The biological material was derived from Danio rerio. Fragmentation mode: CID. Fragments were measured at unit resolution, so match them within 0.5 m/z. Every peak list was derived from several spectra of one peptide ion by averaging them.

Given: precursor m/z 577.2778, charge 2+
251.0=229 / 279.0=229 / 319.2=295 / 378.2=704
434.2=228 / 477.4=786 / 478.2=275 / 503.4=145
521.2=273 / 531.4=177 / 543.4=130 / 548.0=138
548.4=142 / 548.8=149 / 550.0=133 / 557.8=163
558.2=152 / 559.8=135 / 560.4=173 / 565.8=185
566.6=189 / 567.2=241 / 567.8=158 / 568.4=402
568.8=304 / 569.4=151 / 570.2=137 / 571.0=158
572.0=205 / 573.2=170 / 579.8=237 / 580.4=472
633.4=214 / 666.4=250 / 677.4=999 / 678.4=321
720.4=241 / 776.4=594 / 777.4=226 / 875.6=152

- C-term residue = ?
  R = arginine.

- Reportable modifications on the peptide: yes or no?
  No modification to report.

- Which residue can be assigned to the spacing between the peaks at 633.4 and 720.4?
  A difference of 87.0 is observed; it matches serine (S), residue mass 87.0.

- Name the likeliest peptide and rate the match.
  DYVVVGSDSGR
Estimated probability: 99%

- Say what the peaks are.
  b2 = 279.0, y3 = 319.2, b3 = 378.2, y4 = 434.2, b4 = 477.4, b4+i = 478.2, y5 = 521.2, p-H2O²⁺ = 568.4, b6 = 633.4, y7 = 677.4, y7+i = 678.4, b7 = 720.4, y8 = 776.4, y8+i = 777.4, y9 = 875.6

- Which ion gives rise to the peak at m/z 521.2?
  The signal at m/z 521.2 corresponds to y5, namely the last 5 residues (SDSGR), charge 1+.

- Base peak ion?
  m/z 677.4 corresponds to y7, i.e. the last 7 residues (VGSDSGR), charge 1+.